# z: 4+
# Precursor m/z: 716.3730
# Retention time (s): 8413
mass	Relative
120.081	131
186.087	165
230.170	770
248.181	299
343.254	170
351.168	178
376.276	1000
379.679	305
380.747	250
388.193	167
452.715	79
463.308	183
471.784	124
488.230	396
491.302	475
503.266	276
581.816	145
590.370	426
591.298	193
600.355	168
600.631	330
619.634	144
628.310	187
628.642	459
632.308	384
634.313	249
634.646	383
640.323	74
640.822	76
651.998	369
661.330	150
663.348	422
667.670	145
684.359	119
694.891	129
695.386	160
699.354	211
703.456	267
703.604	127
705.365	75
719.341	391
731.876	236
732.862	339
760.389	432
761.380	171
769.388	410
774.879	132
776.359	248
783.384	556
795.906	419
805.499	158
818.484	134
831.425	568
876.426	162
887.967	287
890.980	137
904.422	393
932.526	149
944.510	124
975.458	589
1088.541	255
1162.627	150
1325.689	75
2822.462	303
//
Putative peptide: (+229.16)-SADESGQALLAAGHYASDEVREK(+229.16)
P(correct): 99%
Mods: a TMT 6/10/11-plex tag on the N-terminus and a TMT 6/10/11-plex tag on K23; Elemental formula: C116[13C]8H198N32[15N]2O43; Theoretical neutral mass: 2861.4561 Da; Precursor mass error: +2.4 ppm; Intensity explained: 47%; Cleavages seen: 15 of 22; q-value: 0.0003; From protein: Spectrin alpha chain, non-erythrocytic 1 (SPTAN1, Q13813); Residues the ladder does not order: S1-D3, A16-E19, V20-E22
Peak labels: y1 = 376.276 | tag ion = 230.170 | b8 = 975.458 | y13++ = 831.425 | y11++ = 760.389 | y9++ = 663.348 | y12++ = 795.906 | b14++ = 769.388 | b7 = 904.422 | b5 = 719.341 | b4 = 632.308 | y14++ = 887.967 | b3 = 503.266 | b9 = 1088.541 | y4++ = 380.747 | b6 = 776.359 | y10++ = 731.876 | int. GQ = 186.087 | a7 = 876.426 | y8 = 1162.627 | y8++ = 581.816 | y15++ = 944.510 | y9 = 1325.689

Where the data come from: Taxon: Homo sapiens. The sample: material: lung tissue; clinical group: never-smoker lung adenocarcinoma without EGFR or ALK alteration; extract: tryptic peptides, high-pH reversed-phase fraction, global proteome; fraction: 12. Proteins were digested with trypsin. Spectra were recorded on Q Exactive using HCD fragmentation.